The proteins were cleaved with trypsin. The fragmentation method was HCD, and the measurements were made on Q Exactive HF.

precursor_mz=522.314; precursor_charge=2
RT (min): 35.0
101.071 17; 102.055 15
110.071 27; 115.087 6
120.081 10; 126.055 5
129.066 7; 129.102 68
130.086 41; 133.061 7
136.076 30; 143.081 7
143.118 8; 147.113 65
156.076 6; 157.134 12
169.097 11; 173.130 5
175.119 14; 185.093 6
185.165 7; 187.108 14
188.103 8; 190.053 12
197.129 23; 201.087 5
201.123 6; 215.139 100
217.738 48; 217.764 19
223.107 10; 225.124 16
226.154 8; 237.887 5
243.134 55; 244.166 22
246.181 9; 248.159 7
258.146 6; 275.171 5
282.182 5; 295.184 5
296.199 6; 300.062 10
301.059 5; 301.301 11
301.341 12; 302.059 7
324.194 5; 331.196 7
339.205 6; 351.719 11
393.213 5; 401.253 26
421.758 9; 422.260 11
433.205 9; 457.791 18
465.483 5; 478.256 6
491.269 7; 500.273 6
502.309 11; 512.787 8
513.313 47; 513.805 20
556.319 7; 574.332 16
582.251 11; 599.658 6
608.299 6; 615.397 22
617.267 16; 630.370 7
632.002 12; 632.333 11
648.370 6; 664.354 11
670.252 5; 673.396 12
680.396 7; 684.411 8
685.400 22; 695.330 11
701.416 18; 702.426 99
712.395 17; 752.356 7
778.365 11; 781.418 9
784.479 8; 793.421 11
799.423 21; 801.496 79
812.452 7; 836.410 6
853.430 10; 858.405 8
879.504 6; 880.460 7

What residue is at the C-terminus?
K (lysine).

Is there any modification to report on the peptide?
No.

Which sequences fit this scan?
ELVSLRAQK, almost certain, 99%

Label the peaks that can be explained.
215.139: a2 | 702.426: y6 | 801.496: y7 | 129.102: y1-H2O | 147.113: y1 | 243.134: b2 | 513.313: prec-H2O 2+ | 130.086: y1-NH3 | 401.253: y7 2+ | 615.397: y5 | 685.400: y6-NH3 | 513.805: prec-NH3 2+ | 457.791: y8 2+ | 101.071: imm Q | 225.124: b2-H2O | 102.055: a1 | 187.108: int(VS) | 351.719: y6 2+ | 169.097: int(VS-H2O) | 502.309: y4 | 684.411: y6-H2O | 784.479: y7-NH3 | 680.396: b6-H2O | 879.504: b8-H2O | 258.146: y2-NH3 | 201.123: int(SL) | 173.130: int(SL-CO) | 275.171: y2 | 324.194: b3-H2O

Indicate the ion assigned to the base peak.
Assignment for m/z 215.139: a2, i.e. the first 2 residues (EL), charge 1+, minus CO.